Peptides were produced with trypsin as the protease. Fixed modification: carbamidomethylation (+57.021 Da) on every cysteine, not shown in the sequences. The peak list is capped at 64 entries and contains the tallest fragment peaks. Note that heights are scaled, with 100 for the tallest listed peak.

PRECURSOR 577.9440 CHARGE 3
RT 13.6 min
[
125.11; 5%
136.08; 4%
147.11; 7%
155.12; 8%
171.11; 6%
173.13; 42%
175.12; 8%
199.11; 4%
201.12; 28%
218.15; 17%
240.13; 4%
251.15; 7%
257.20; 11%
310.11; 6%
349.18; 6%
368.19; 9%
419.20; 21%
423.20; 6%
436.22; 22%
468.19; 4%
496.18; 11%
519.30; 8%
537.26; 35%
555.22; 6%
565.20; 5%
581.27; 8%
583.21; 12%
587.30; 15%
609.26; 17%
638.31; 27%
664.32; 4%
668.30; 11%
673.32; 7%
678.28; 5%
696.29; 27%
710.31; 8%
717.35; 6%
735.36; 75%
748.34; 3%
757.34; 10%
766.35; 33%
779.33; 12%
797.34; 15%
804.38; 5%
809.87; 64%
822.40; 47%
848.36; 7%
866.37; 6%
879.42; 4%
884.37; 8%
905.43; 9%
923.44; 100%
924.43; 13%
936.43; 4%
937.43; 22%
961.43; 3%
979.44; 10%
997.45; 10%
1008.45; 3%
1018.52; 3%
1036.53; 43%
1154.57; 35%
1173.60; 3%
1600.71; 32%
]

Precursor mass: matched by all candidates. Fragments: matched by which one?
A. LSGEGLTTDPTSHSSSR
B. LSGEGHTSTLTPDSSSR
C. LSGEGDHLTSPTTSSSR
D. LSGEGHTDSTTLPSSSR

C
Tally of matched b and y ions: 7 for A, 8 for B, 17 for C and 10 for D.

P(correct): 99%
Ion assignments: 171.11 is int(PT-CO) | 173.13 is a2 | 175.12 is y1 | 199.11 is int(PT) | 201.12 is b2 | 240.13 is b3-H2O | 251.15 is int(HL) | 310.11 is int(GDH) | 349.18 is y3 | 368.19 is y7 2+ | 423.20 is int(GDHL) | 436.22 is y4 | 537.26 is y5 | 587.30 is y11 2+ | 638.31 is y6 | 664.32 is y13-H2O 2+ | 668.30 is a7 | 673.32 is y13 2+ | 678.28 is b7-H2O | 696.29 is b7 | 717.35 is y7-H2O | 735.36 is y7 | 757.34 is y15-H2O 2+ | 766.35 is y15 2+ | 804.38 is y8-H2O | 809.87 is y16 2+ | 822.40 is y8 | 905.43 is y9-H2O | 923.44 is y9 | 997.45 is b10 | 1018.52 is y10-H2O | 1036.53 is y10 | 1600.71 is y16-H2O